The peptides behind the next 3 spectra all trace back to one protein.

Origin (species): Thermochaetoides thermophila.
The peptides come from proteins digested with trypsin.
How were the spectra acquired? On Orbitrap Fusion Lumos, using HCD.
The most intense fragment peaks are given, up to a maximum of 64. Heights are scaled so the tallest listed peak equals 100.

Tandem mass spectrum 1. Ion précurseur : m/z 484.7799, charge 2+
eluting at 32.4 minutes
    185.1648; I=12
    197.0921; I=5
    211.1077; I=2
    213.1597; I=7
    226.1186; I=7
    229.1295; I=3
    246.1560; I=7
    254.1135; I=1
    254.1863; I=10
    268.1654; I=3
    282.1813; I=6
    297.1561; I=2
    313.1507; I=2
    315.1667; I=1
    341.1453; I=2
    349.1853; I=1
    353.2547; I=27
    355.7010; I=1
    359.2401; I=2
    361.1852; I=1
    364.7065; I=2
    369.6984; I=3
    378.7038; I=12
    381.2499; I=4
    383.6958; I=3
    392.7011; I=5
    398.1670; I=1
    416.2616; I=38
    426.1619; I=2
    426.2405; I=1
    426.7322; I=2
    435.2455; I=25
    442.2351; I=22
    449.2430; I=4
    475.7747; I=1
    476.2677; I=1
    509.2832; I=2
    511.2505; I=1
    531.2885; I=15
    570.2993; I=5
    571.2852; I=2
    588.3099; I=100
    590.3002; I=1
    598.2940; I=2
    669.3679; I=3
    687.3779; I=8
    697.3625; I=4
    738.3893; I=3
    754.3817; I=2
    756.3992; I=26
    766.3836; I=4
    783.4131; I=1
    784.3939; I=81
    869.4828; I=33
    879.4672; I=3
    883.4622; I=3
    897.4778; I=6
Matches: {"VLS[-18.0106]VGDGIAR": "90%"}
Marked peaks: {"185.1648": "a2", "213.1597": "b2", "226.1186": "internal S[-18.0106]VG", "229.1295": "y2-NH3", "246.1560": "y2", "254.1863": "a3", "282.1813": "b3", "341.1453": "internal S[-18.0106]VGD", "353.2547": "a4", "359.2401": "y3", "369.6984": "y8-H2O++", "378.7038": "y8++", "381.2499": "b4", "416.2616": "y4", "426.2405": "y9-H2O++", "426.7322": "y9-NH3++", "435.2455": "y9++", "475.7747": "precursor-H2O++", "476.2677": "precursor-NH3++", "531.2885": "y5", "570.2993": "y6-H2O", "571.2852": "y6-NH3", "588.3099": "y6", "669.3679": "y7-H2O", "687.3779": "y7", "738.3893": "y8-H2O", "756.3992": "y8", "869.4828": "y9"}

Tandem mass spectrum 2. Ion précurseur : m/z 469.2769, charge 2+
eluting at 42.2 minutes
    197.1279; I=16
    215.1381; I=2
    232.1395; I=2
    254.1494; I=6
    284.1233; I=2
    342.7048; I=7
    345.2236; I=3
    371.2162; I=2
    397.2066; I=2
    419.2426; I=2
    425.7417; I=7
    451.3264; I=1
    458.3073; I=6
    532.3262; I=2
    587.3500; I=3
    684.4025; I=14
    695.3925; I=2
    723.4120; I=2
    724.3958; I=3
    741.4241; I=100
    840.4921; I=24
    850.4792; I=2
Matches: {"PVGPELLGR": "99%"}
Marked peaks: {"197.1279": "b2", "232.1395": "y2", "254.1494": "b3", "284.1233": "internal GPE", "342.7048": "y6++", "345.2236": "y3", "371.2162": "y7++", "397.2066": "internal GPEL", "458.3073": "y4", "587.3500": "y5", "684.4025": "y6", "723.4120": "y7-H2O", "724.3958": "y7-NH3", "741.4241": "y7", "840.4921": "y8"}

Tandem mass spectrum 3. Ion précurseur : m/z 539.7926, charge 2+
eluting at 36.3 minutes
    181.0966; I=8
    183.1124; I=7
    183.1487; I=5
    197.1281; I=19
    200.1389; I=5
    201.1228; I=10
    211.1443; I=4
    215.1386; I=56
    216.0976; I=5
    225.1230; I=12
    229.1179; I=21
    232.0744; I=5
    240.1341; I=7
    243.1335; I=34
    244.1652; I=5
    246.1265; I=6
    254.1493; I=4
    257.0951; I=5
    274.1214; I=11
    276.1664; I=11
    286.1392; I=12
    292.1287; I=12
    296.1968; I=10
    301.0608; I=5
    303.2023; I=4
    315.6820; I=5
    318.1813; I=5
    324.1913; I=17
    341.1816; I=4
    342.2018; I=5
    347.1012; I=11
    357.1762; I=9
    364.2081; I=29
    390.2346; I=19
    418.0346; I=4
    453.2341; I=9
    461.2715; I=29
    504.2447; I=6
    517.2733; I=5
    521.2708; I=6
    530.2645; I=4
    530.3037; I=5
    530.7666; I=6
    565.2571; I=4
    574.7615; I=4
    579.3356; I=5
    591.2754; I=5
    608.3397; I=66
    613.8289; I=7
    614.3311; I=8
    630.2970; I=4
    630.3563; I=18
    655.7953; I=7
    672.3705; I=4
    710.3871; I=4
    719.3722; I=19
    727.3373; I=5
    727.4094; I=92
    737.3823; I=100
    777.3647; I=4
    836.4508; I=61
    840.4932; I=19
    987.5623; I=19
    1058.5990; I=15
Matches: {"ELVEFASGVK": "99%"}
Marked peaks: {"201.1228": "internal VE-CO", "215.1386": "a2", "216.0976": "internal ASG", "225.1230": "b2-H2O", "229.1179": "internal VE", "243.1335": "b2", "303.2023": "y3", "324.1913": "b3-H2O", "342.2018": "b3", "390.2346": "y4", "453.2341": "b4-H2O", "461.2715": "y5", "608.3397": "y6", "719.3722": "y7-H2O", "737.3823": "y7", "836.4508": "y8"}

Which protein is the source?
ATP synthase subunit alpha (CTHT_0073120, G0SHR7, Chaetomium thermophilum).

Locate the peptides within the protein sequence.
VLSVGDGIAR (72-81), ELVEFASGVK (92-101), PVGPELLGR (139-147).

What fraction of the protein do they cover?
They account for 29 of the protein's 552 residues (5%).